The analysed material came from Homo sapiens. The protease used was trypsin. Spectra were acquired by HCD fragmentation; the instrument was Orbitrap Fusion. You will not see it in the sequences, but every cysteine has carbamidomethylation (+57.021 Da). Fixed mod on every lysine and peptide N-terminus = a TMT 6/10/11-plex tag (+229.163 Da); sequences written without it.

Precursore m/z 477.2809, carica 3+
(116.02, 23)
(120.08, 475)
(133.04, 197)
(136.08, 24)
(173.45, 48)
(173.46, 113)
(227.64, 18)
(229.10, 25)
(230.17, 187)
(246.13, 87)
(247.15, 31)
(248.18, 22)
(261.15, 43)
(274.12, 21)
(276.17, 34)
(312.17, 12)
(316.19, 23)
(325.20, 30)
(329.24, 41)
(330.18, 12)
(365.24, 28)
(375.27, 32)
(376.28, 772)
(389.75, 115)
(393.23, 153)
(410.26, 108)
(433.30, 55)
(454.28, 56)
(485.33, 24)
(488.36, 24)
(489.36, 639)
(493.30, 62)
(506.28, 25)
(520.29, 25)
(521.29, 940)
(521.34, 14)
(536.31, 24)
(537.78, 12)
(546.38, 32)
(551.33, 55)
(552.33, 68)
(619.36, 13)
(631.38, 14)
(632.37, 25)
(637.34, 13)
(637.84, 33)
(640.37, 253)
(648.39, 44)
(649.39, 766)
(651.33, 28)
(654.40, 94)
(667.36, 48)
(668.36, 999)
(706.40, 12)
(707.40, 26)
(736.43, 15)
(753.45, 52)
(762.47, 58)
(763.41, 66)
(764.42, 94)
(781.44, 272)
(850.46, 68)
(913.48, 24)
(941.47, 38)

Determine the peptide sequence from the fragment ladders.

The precursor appears at m/z 477.2809 with charge 3+; its neutral mass is 1428.821 Da.

The y ladder begins at 19.018 (water plus a proton) and is read from the C-terminus:
y1 376.28: +357.26 = K(+229.16)
y2 489.36: +113.08 = L/I
y3 649.39: +160.03 = C(+57.02)
y4 762.47: +113.08 = L/I
From: last y ion; to: whole peptide (MH+); difference: 667.36 = a gap, not read here

The b series is read from the N-terminus and starts from a proton (1.007):
b1 393.23: +392.22 = Y with the terminal +229.16
b2 521.29: +128.06 = Q
b3 668.36: +147.07 = F
b4 781.44: +113.08 = L/I
b5 941.47: +160.03 = C(+57.02)
Gap from the last b ion to MH+ - H2O: 470.35 = a gap (could be K(+229.16) + L/I, in either order)

The peptide matched here is YQFLCLK; its mass is calculated as 1428.820 Da. The ladders do not distinguish L from I.

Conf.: confident
Annotation: 668.36 -> b3; 521.29 -> b2; 376.28 -> y1; 649.39 -> y3; 489.36 -> y2; 120.08 -> imm. F; 781.44 -> b4; 640.37 -> a3; 133.04 -> imm. C(cam); 230.17 -> whole tag; 393.23 -> b1; 764.42 -> b4-NH3; 246.13 -> internal LC-CO; 493.30 -> a2; 762.47 -> y4; 753.45 -> a4; 941.47 -> b5; 325.20 -> y3(2+); 651.33 -> b3-NH3; 365.24 -> a1; 632.37 -> y3-NH3; 913.48 -> a5; 136.08 -> imm. Y; 274.12 -> internal LC; 631.38 -> y3-H2O